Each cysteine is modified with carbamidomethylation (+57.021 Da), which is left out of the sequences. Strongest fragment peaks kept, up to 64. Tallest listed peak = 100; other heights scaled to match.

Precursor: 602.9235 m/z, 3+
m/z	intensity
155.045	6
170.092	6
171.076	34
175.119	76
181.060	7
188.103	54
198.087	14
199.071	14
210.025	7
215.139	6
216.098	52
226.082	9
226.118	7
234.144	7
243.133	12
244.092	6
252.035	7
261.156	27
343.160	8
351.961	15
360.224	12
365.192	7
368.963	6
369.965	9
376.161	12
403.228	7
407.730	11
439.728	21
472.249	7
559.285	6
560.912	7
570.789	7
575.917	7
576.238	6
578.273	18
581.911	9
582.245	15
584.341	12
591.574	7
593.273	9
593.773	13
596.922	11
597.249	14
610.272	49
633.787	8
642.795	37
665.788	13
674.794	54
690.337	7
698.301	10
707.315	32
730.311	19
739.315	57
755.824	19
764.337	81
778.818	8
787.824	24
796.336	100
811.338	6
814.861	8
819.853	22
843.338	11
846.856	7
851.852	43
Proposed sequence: NTNEED[Dehydrated]DEVREAM[Oxidation]TR
Assignment confidence: 0.30
Could also be: NTNEEDD[Dehydrated]EVREAM[Oxidation]TR, probability 0.30; NTNEEDDE[Dehydrated]VREAM[Oxidation]TR, probability 0.25
Protein match: Double-strand break repair protein MRE11 (MRE11, P49959)
Ions assigned (first sequence):
155.045	6	unassigned
170.092	6	unassigned
171.076	34	unassigned
175.119	76	y1
181.060	7	unassigned
188.103	54	a2
198.087	14	b2-H2O
199.071	14	b2-NH3
210.025	7	unassigned
215.139	6	unassigned
216.098	52	b2
226.082	9	int(NE-H2O)
226.118	7	unassigned
234.144	7	unassigned
243.133	12	unassigned
244.092	6	int(NE)
252.035	7	unassigned
261.156	27	unassigned
343.160	8	unassigned
351.961	15	unassigned
360.224	12	unassigned
365.192	7	unassigned
368.963	6	unassigned
369.965	9	unassigned
376.161	12	unassigned
403.228	7	unassigned
407.730	11	y7-CH4SO(2+)
439.728	21	y7(2+)
472.249	7	unassigned
559.285	6	y5-CH4SO
560.912	7	unassigned
570.789	7	unassigned
575.917	7	unassigned
576.238	6	unassigned
578.273	18	y10-CH4SO(2+)
581.911	9	unassigned
582.245	15	unassigned
584.341	12	unassigned
591.574	7	unassigned
593.273	9	unassigned
593.773	13	unassigned
596.922	11	parent-H2O(3+)
597.249	14	parent-NH3(3+)
610.272	49	y10(2+)
633.787	8	unassigned
642.795	37	y11-CH4SO(2+)
665.788	13	y11-H2O(2+)
674.794	54	y11(2+)
690.337	7	unassigned
698.301	10	unassigned
707.315	32	y12-CH4SO(2+)
730.311	19	y12-H2O(2+)
739.315	57	y12(2+)
755.824	19	unassigned
764.337	81	y13-CH4SO(2+)
778.818	8	unassigned
787.824	24	y13-NH3(2+)
796.336	100	y13(2+)
811.338	6	unassigned
814.861	8	y14-CH4SO(2+)
819.853	22	unassigned
843.338	11	unassigned
846.856	7	y14(2+)
851.852	43	unassigned

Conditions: Sample from Homo sapiens. Conditions of this sample: material: purified recombinant MRN complex with ATM and DNA; strain: Expi293F (expression host); treatment: BS3 crosslinking with 80 bp dsDNA, ATP and ATM; extract: in-gel trypsin digest. Proteolytic enzyme: trypsin. Instrument: Orbitrap Exploris 480. Charge deconvolution was applied to those fragments whose charge was readable.